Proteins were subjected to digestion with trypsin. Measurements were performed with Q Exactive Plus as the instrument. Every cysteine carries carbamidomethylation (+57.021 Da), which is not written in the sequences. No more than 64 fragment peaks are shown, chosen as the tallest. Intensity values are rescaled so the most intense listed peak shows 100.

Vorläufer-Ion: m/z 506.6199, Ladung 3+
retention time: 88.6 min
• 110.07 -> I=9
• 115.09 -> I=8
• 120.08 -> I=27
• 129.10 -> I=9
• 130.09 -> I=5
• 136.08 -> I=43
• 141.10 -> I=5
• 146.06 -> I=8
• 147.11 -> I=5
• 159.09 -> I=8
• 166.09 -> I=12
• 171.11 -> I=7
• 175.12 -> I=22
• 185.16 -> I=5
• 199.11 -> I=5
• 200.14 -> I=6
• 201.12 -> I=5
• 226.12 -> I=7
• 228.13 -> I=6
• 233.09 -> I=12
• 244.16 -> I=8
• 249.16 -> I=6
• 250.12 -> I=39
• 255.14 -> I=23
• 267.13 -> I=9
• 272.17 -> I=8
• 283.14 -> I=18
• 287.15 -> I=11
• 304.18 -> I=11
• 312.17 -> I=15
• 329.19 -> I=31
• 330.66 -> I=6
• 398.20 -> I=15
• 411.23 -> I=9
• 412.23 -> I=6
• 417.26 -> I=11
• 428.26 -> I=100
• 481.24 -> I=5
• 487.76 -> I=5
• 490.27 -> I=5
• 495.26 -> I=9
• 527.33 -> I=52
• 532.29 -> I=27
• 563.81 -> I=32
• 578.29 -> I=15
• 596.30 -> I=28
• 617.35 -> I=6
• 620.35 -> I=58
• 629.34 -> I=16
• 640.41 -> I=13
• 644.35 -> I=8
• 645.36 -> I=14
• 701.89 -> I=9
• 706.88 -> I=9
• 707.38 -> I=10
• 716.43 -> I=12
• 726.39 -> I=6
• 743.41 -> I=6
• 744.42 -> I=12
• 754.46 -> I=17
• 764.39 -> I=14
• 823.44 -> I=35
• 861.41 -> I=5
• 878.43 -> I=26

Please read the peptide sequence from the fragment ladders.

Precursor (3+) at m/z 506.6199: neutral mass 1516.838 Da.

y-ion ladder, read starting at the C-terminus, from H2O plus a proton (19.018):
y1 175.12: +156.10 = R
y2 272.17: +97.05 = P
y3 329.19: +57.02 = G
y4 428.26: +99.07 = V
y5 527.33: +99.07 = V
y6 640.41: +113.08 = L/I
y7 754.46: +114.05 = N
MH+ exceeds the last y ion by 763.39, corresponding to a gap (residues unknown)

For the b series, read from the N-terminus and start from a proton (1.007):
b2 199.11: +198.10 = a gap, perhaps P + T
b4 398.20: +199.09 = a gap, perhaps A + Q
b5 495.26: +97.06 = P
b6 596.30: +101.04 = T
b8 764.39: +168.09 = a gap, perhaps A + P
b9 878.43: +114.04 = N

These steps get as far as {198.10}{199.09}PT{168.09}NLVVGPR, leaving the gaps open. L stands for leucine or isoleucine, which have the same mass.

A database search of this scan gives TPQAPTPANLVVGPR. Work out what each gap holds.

TP weighs 198.100, for the gap of 198.10.
QA weighs 199.096, for the gap of 199.09.
PA weighs 168.090, for the gap of 168.09.
Whole peptide: calculated 1516.836 Da, measured 1516.838.

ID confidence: confident, 99%
Annotated peaks: y1 = 175.12; y2 = 272.17; y3 = 329.19; y4 = 428.26; y5 = 527.33; y6 = 640.41; y7 = 754.46; b2 = 199.11; b4 = 398.20; b5 = 495.26; b6 = 596.30; b8 = 764.39; b9 = 878.43; y2-NH3 = 255.14; y3-NH3 = 312.17; y4-NH3 = 411.23; b6-H2O = 578.29; b9-NH3 = 861.41; a2 = 171.11; NL-CO internal = 200.14; PQ internal = 226.12; NL internal = 228.13; PAN internal = 283.14; PTPAN internal = 481.24